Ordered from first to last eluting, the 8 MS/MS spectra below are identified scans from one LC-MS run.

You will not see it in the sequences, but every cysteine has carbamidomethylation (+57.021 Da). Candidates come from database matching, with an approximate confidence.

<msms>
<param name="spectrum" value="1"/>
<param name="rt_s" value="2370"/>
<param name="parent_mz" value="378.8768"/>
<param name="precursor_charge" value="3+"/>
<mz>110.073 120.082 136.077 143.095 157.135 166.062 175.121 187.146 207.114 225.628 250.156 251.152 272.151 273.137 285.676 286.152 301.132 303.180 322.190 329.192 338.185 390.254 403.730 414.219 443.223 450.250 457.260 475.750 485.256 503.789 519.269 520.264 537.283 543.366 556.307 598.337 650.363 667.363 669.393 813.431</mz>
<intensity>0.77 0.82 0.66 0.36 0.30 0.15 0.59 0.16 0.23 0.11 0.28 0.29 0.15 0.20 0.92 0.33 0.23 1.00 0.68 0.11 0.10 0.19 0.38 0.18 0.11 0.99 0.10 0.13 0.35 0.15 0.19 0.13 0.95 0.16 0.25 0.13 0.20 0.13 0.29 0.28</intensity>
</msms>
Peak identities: immonium H = 110.073, immonium F = 120.082, immonium Y = 136.077, a2 = 157.135, y1 = 175.121, y3²⁺ = 225.628, internal-IH = 251.152, internal-HY-CO = 273.137, y2-NH3 = 286.152, internal-HY = 301.132, y2 = 303.180, b3 = 322.190, internal-IHY = 414.219, y3 = 450.250, a4 = 457.260, y7²⁺ = 475.750, b4 = 485.256, y4-H2O = 519.269, y4 = 537.283, b5 = 598.337, y5 = 650.363, b6-H2O = 667.363, y6 = 813.431
Ranked matches:
  AIHYLSFQR, probability 99%
Modifications: none
Share of listed intensity explained: 70%
Cleavages seen: 7 of 8
Protein match: Mechanosensitive cation channel TMEM63A (TMEM63A, O94886)
Order not shown by the fragments: A1-I2

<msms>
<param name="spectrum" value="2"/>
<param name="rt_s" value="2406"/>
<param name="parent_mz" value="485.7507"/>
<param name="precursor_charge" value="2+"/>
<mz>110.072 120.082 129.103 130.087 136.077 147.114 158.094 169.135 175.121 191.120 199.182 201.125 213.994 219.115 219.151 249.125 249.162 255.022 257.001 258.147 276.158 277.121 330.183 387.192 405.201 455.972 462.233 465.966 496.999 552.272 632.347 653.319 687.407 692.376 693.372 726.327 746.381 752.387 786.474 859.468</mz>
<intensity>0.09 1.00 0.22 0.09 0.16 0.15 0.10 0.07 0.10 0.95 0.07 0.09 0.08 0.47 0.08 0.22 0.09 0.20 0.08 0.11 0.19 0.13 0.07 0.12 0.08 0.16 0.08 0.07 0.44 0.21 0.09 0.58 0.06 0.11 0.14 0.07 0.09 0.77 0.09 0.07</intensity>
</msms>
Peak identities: immonium F = 120.082, y1-H2O = 129.103, y1-NH3 = 130.087, y1 = 147.114, a2 = 191.120, internal-VT = 201.125, b2 = 219.115, internal-TF = 249.125, y2-H2O = 258.147, y2 = 276.158, internal-FQ[Deamidated] = 277.121, y3-H2O = 387.192, y3 = 405.201, y4 = 552.272, y5 = 653.319, y6 = 752.387
Ranked matches:
  AFVTFQ[Deamidated]EK, probability 99%
Modifications: deamidation on Q6
Share of listed intensity explained: 67%
Cleavages seen: 6 of 7
Protein match: Mechanosensitive cation channel TMEM63A (TMEM63A, O94886)
Order not shown by the fragments: A1-F2

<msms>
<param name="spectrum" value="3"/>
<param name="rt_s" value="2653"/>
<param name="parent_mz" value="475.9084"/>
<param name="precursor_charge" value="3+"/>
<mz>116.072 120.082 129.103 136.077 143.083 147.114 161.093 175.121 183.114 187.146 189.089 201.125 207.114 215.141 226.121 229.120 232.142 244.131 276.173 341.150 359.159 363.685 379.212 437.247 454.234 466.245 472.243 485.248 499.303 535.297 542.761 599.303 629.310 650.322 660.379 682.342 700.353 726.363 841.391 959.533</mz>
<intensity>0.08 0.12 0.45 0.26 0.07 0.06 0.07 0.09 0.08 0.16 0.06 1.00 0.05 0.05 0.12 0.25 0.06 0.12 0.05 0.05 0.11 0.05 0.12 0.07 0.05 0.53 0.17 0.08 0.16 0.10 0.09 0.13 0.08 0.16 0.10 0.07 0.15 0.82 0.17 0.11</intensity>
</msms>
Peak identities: immonium F = 120.082, immonium Y = 136.077, y1 = 175.121, a2 = 201.125, b2 = 229.120, y2 = 232.142, internal-DK = 244.131, internal-DKD = 359.159, y6²⁺ = 363.685, y3 = 379.212, y4 = 466.245, internal-LDKD = 472.243, y8²⁺ = 485.248, y9²⁺ = 542.761, y10²⁺ = 599.303, y5 = 629.310, b6-H2O = 682.342, b6 = 700.353, y6 = 726.363, y7 = 841.391
Ranked matches:
  DLLDKDPYSFGR, probability 99%
Modifications: none
Share of listed intensity explained: 68%
Cleavages seen: 10 of 11
Protein match: Mechanosensitive cation channel TMEM63A (TMEM63A, O94886)
Order not shown by the fragments: D1-L2

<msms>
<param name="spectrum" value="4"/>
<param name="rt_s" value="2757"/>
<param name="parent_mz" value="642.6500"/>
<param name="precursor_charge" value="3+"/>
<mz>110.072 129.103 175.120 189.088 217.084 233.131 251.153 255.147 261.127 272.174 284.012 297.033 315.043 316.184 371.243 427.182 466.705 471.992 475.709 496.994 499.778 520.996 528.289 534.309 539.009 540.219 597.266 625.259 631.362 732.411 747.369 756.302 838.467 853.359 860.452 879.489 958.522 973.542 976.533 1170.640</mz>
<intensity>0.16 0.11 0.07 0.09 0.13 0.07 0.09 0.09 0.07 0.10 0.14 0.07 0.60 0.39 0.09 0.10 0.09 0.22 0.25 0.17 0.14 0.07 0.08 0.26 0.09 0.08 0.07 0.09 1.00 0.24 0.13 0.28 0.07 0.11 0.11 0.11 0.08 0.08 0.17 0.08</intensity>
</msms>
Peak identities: immonium H = 110.072, y1 = 175.120, a2 = 189.088, b2 = 217.084, internal-PY-CO = 233.131, y2-NH3 = 255.147, internal-PY = 261.127, y2 = 272.174, y5²⁺ = 316.184, y3 = 371.243, b8²⁺ = 427.182, b9-H2O²⁺ = 466.705, b9²⁺ = 475.709, y9-H2O²⁺ = 528.289, y4 = 534.309, a6 = 597.266, b6 = 625.259, y5 = 631.362, y6 = 732.411, b7 = 756.302, b8 = 853.359, y8-H2O = 958.522, y8 = 976.533, y10 = 1170.640
Ranked matches:
  SEAEAHMPPPFTPYVPR, probability 99%
Modifications: none
Share of listed intensity explained: 64%
Cleavages seen: 11 of 16
Protein match: Mechanosensitive cation channel TMEM63A (TMEM63A, O94886)
Order not shown by the fragments: S1-E2, A3-H6, P10-F11

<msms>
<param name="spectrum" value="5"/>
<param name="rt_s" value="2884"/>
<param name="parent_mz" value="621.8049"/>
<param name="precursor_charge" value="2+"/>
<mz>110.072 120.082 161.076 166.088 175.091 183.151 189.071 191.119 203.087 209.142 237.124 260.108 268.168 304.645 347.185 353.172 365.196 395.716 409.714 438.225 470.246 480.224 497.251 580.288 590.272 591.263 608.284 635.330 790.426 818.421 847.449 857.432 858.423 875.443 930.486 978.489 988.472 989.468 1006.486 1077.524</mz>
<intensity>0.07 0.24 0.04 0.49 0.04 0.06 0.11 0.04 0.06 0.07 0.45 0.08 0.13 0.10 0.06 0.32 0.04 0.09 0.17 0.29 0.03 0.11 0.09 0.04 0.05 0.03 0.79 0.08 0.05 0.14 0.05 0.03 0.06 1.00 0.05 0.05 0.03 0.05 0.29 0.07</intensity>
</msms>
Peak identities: immonium H = 110.072, immonium F = 120.082, internal-GM-CO = 161.076, y1 = 166.088, internal-MA-CO = 175.091, internal-GM = 189.071, internal-MA = 203.087, a2 = 209.142, y2 = 237.124, internal-GMA = 260.108, internal-PLG = 268.168, b5²⁺ = 304.645, b3-H2O = 347.185, b6²⁺ = 353.172, b3 = 365.196, b7²⁺ = 409.714, b8²⁺ = 438.225, internal-PLGMA = 470.246, b4 = 480.224, a5 = 580.288, b5-H2O = 590.272, b5-NH3 = 591.263, b5 = 608.284, y6 = 635.330, a7 = 790.426, b7 = 818.421, a8 = 847.449, b8-H2O = 857.432, b8-NH3 = 858.423, b8 = 875.443, a9 = 978.489, b9-H2O = 988.472, b9-NH3 = 989.468, b9 = 1006.486, b10 = 1077.524
Ranked matches:
  HVQDQPLGMAF, probability 95%
Modifications: none
Share of listed intensity explained: 95%
Cleavages seen: 8 of 10
Protein match: Mechanosensitive cation channel TMEM63A (TMEM63A, O94886)
Order not shown by the fragments: H1-Q3

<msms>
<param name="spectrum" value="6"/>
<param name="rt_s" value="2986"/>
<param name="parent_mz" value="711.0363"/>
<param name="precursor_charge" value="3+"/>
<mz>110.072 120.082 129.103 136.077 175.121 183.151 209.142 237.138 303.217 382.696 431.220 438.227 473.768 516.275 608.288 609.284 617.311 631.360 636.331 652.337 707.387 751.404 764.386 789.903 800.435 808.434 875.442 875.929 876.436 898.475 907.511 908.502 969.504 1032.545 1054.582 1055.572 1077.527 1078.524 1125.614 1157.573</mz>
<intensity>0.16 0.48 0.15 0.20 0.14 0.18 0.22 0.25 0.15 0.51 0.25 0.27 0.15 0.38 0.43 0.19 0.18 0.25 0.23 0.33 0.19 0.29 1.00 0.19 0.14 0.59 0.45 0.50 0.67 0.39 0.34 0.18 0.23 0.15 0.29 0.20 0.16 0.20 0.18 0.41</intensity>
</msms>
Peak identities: immonium H = 110.072, immonium F = 120.082, y1-H2O = 129.103, internal-HV-CO = 209.142, internal-HV = 237.138, b6²⁺ = 382.696, b7²⁺ = 431.220, b9²⁺ = 516.275, b11²⁺ = 617.311, b5 = 636.331, y5 = 652.337, y6 = 751.404, b6 = 764.386, y7 = 898.475, y8 = 969.504, y10 = 1157.573
Ranked matches:
  RHVQDQPLGMAFVTFQEK, probability 99%
Modifications: none
Share of listed intensity explained: 46%
Cleavages seen: 9 of 17
Protein match: Mechanosensitive cation channel TMEM63A (TMEM63A, O94886)
Order not shown by the fragments: R1-D5, T14-K18

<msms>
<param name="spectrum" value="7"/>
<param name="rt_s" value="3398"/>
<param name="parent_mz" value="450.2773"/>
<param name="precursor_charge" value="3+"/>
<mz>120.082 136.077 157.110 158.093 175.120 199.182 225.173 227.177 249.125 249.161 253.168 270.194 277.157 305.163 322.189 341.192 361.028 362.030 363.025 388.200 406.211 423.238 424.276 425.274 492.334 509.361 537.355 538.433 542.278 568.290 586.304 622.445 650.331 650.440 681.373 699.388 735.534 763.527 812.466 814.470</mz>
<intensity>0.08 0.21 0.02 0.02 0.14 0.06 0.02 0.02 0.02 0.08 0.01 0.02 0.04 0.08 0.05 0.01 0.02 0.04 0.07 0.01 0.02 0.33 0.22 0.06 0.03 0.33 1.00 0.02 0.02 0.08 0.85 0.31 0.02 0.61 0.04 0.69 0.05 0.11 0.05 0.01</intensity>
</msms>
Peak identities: immonium F = 120.082, immonium Y = 136.077, y1-H2O = 157.110, y1-NH3 = 158.093, y1 = 175.120, internal-LI-CO = 199.182, internal-LI = 227.177, internal-TF = 249.125, internal-LY-CO = 249.161, b2-NH3 = 253.168, b2 = 270.194, internal-LY = 277.157, y2-NH3 = 305.163, y2 = 322.189, y5-H2O²⁺ = 341.192, y3-NH3 = 406.211, y3 = 423.238, a5 = 509.361, b5 = 537.355, y4-H2O = 568.290, y4 = 586.304, a6 = 622.445, b6 = 650.440, y5-H2O = 681.373, y5 = 699.388, a7 = 735.534, b7 = 763.527, y6 = 812.466
Ranked matches:
  RLPGLILYTFR, probability 99%
Modifications: none
Share of listed intensity explained: 91%
Cleavages seen: 7 of 10
Protein match: Mechanosensitive cation channel TMEM63A (TMEM63A, O94886)
Order not shown by the fragments: R1-L2, P3-L5

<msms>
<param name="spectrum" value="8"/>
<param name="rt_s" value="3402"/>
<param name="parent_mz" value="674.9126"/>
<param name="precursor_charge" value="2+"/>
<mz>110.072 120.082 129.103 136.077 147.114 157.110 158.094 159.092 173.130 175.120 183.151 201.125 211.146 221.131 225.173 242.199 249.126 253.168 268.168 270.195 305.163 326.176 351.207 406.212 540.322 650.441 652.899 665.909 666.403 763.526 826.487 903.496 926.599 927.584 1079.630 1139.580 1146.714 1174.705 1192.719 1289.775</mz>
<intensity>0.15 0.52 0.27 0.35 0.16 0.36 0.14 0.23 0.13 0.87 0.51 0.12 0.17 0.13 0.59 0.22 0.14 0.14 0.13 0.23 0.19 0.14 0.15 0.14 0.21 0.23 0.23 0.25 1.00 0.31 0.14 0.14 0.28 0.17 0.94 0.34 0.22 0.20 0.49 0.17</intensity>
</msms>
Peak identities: immonium F = 120.082, immonium Y = 136.077, y1-H2O = 157.110, y1-NH3 = 158.094, y1 = 175.120, internal-LP-CO = 183.151, internal-LP = 211.146, internal-TF-CO = 221.131, a2 = 242.199, internal-TF = 249.126, b2-NH3 = 253.168, internal-LPG = 268.168, b2 = 270.195, y2-NH3 = 305.163, y3-NH3 = 406.212, y9²⁺ = 540.322, b6 = 650.441, precursor-H2O²⁺ = 665.909, precursor-NH3²⁺ = 666.403, b7 = 763.526, b8 = 926.599, y9 = 1079.630, a10 = 1146.714, b10 = 1174.705, y10 = 1192.719
Ranked matches:
  RLPGLILYTFR, probability 99%
Modifications: none
Share of listed intensity explained: 73%
Cleavages seen: 6 of 10
Protein match: Mechanosensitive cation channel TMEM63A (TMEM63A, O94886)
Order not shown by the fragments: P3-I6, T9-F10

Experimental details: The sample was sourced from Homo sapiens. Acquired with HCD fragmentation.